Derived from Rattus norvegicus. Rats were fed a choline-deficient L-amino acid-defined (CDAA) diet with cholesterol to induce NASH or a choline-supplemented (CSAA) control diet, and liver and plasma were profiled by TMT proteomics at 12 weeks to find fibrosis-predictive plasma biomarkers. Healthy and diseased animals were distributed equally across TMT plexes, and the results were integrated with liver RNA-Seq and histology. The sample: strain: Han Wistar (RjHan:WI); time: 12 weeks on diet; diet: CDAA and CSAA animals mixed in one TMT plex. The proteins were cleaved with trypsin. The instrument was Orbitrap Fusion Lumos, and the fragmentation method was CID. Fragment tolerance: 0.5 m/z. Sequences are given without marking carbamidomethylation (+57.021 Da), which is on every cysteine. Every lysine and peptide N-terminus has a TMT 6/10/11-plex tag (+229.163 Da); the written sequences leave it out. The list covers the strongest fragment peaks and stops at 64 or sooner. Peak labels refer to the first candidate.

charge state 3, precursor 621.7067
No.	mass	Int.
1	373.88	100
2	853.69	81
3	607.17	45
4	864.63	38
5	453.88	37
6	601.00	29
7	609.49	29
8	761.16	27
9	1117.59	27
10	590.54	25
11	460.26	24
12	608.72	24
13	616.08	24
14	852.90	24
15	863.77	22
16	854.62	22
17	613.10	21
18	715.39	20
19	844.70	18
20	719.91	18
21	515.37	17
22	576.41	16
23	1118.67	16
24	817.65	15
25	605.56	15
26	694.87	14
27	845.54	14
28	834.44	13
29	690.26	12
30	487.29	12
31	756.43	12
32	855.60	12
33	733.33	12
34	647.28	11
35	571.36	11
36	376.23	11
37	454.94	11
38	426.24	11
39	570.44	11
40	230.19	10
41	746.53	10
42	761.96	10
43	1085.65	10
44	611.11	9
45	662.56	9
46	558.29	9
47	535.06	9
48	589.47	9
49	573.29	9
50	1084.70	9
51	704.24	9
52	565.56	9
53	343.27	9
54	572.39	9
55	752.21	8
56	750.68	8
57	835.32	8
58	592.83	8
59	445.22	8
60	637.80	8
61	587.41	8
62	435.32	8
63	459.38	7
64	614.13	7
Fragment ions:
746.53	y4
373.88	y4(2+)
647.28	y9(2+)
704.24	y10(2+)
761.16	y11(2+)
343.27	b1
570.44	b3
733.33	b4
834.44	b5
1117.59	b8
715.39	b4-H2O
607.17	b9-H2O(2+)
515.37	y7(2+) or y2-NH3
835.32	b5 M+1
1118.67	b8 M+1
Potential peptides:
* LNIYTPADLTKR (0.99)
Modifications: only the fixed ones
Mass error: -2.6 ppm
Share of listed intensity explained: 30%
Bonds covered: 6 of 11
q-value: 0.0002
Cleavage: one end was not made by the enzyme
Order not fixed by the main ion series: P6-D8, L9-R12